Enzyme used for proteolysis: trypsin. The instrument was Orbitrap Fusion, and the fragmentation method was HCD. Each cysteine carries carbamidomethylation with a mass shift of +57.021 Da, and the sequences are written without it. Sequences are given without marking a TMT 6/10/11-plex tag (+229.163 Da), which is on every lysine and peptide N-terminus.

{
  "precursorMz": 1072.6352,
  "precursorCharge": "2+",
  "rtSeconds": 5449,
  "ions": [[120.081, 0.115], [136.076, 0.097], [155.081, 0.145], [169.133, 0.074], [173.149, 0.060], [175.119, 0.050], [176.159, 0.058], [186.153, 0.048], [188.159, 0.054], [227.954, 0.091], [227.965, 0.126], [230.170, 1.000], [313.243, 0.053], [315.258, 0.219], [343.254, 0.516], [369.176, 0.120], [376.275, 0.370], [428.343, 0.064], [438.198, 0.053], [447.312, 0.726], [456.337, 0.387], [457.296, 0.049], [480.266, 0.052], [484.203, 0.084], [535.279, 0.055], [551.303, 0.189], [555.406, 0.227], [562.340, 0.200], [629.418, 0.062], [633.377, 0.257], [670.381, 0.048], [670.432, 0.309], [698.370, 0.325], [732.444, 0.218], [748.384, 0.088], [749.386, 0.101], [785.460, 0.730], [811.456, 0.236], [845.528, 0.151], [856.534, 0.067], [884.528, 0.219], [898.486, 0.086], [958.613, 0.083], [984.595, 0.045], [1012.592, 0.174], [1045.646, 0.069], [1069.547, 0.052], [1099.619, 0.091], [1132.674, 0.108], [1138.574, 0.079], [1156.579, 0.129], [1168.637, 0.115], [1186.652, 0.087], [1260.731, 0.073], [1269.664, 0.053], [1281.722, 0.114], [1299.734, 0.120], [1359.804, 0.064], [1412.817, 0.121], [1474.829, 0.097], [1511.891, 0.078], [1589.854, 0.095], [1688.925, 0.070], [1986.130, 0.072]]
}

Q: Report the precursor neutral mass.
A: M = (m/z − 1.00728) × 2 = 2143.256 Da.

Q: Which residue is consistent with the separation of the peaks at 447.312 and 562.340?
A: The step is 115.028; aspartate (D) has residue mass 115.027 and matches it.

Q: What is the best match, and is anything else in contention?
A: LLVDDVQSSLLVADAK - firm

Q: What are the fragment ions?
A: 230.170 (tag ion) | 785.460 (b5) | 447.312 (y2) | 343.254 (b1) | 456.337 (b2) | 376.275 (y1) | 670.432 (b4) | 633.377 (y4) | 555.406 (b3) | 315.258 (a1) | 884.528 (b6) | 732.444 (y5) | 562.340 (y3) | 1012.592 (b7) | 845.528 (y6) | 1412.817 (b11) | 1299.734 (b10) | 1168.637 (b9-H2O) | 1281.722 (b10-H2O) | 1132.674 (y9) | 1474.829 (y12) | 1589.854 (y13) | 1099.619 (b8) | 1186.652 (b9) | 958.613 (y7) | 1511.891 (b12) | 1260.731 (y10) | 1688.925 (y14) | 1045.646 (y8) | 856.534 (a6) | 428.343 (a2) | 1359.804 (y11) | 984.595 (a7)

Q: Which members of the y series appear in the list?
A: y1, y2, y3, y4, y5, y6, y7, y8, y9, y10, y11, y12, y13 and y14.